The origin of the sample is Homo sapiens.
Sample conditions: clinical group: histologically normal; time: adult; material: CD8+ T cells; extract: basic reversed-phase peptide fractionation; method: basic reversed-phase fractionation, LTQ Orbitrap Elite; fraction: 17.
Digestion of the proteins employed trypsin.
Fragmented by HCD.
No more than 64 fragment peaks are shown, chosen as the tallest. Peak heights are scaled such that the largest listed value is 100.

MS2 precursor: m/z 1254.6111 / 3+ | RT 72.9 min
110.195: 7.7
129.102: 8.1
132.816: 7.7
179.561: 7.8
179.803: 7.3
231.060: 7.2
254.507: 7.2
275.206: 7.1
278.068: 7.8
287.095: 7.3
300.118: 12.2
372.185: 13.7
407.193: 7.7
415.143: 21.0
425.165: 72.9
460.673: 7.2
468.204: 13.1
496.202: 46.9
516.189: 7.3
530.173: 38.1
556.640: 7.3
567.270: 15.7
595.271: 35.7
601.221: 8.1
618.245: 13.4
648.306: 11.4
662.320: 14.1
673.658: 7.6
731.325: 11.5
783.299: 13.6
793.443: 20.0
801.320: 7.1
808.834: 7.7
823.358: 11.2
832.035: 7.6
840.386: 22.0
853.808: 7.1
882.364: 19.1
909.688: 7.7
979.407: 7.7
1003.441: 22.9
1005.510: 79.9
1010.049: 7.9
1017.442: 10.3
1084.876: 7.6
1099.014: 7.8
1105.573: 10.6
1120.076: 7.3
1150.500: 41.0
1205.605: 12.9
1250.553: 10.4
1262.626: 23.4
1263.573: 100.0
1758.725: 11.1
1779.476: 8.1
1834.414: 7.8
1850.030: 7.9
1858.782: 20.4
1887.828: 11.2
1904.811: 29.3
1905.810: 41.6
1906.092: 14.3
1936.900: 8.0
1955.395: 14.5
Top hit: GTNVMVTHYFLPPDDAVPSDDDLGTVPDYNQLKK
Confidence in the match: 60%
Other contenders: M[Oxidation]MAMSWLSGVIC[Carbamidomethyl]GFMHVIATFSLPFC[Carbamidomethyl]GRNRIR, 5%
Fragment matches under the best match:
129.102 y1-H2O
275.206 y2
372.185 b4
793.443 y6
1250.553 b23++
1936.900 b18-H2O